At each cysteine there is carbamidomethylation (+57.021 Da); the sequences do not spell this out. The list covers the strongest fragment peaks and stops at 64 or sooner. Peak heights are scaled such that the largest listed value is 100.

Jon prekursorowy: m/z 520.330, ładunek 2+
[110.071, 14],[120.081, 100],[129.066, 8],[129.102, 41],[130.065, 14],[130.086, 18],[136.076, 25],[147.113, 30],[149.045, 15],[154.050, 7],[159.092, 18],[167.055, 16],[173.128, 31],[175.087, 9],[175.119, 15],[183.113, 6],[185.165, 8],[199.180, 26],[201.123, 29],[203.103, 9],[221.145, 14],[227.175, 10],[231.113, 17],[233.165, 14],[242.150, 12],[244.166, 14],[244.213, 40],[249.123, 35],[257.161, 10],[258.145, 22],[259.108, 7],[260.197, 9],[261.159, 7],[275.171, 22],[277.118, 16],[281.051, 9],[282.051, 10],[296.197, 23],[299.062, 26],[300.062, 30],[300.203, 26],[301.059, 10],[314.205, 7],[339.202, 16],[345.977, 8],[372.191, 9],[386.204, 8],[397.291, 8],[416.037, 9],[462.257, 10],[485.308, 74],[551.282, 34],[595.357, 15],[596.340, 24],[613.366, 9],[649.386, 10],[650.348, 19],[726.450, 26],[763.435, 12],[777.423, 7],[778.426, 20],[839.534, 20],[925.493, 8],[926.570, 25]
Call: LSLLQPLQK [very high]
Formula: C48H86N12O13; Calculated monoisotopic mass: 1038.6437 Da; Share of listed intensity explained: 36%; Backbone bonds with an ion: 7 of 8; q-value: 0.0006; Source protein: RhoGAP domain containing protein (EHI_153150, C4LSA7); Order not shown by the fragments: P6-L7
Fragment annotation:
[110.071, 14] = n/a,[120.081, 100] = n/a,[129.066, 8] = n/a,[129.102, 41] = y1-H2O,[130.065, 14] = n/a,[130.086, 18] = y1-NH3,[136.076, 25] = n/a,[147.113, 30] = y1,[149.045, 15] = n/a,[154.050, 7] = n/a,[159.092, 18] = n/a,[167.055, 16] = n/a,[173.128, 31] = a2,[175.087, 9] = n/a,[175.119, 15] = n/a,[183.113, 6] = b2-H2O,[185.165, 8] = n/a,[199.180, 26] = n/a,[201.123, 29] = b2,[203.103, 9] = n/a,[221.145, 14] = n/a,[227.175, 10] = n/a,[231.113, 17] = n/a,[233.165, 14] = n/a,[242.150, 12] = n/a,[244.166, 14] = n/a,[244.213, 40] = n/a,[249.123, 35] = n/a,[257.161, 10] = y2-H2O,[258.145, 22] = y2-NH3,[259.108, 7] = n/a,[260.197, 9] = n/a,[261.159, 7] = n/a,[275.171, 22] = y2,[277.118, 16] = n/a,[281.051, 9] = n/a,[282.051, 10] = n/a,[296.197, 23] = b3-H2O,[299.062, 26] = n/a,[300.062, 30] = n/a,[300.203, 26] = n/a,[301.059, 10] = n/a,[314.205, 7] = b3,[339.202, 16] = LQP internal,[345.977, 8] = n/a,[372.191, 9] = n/a,[386.204, 8] = n/a,[397.291, 8] = n/a,[416.037, 9] = n/a,[462.257, 10] = n/a,[485.308, 74] = y4,[551.282, 34] = n/a,[595.357, 15] = n/a,[596.340, 24] = y5-NH3,[613.366, 9] = y5,[649.386, 10] = n/a,[650.348, 19] = n/a,[726.450, 26] = y6,[763.435, 12] = n/a,[777.423, 7] = n/a,[778.426, 20] = n/a,[839.534, 20] = y7,[925.493, 8] = n/a,[926.570, 25] = y8

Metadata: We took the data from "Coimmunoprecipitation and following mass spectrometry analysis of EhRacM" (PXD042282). organism=Entamoeba histolytica HM-1:IMSS. Sample details: strain: HM-1:IMSS; material: trophozoites; genotype: empty vector (pEhEx-HA mock); treatment: DSP crosslinking; medium: BIS medium; extract: anti-HA co-immunoprecipitation eluate. Digest: trypsin. The spectra were recorded on Orbitrap Fusion Lumos.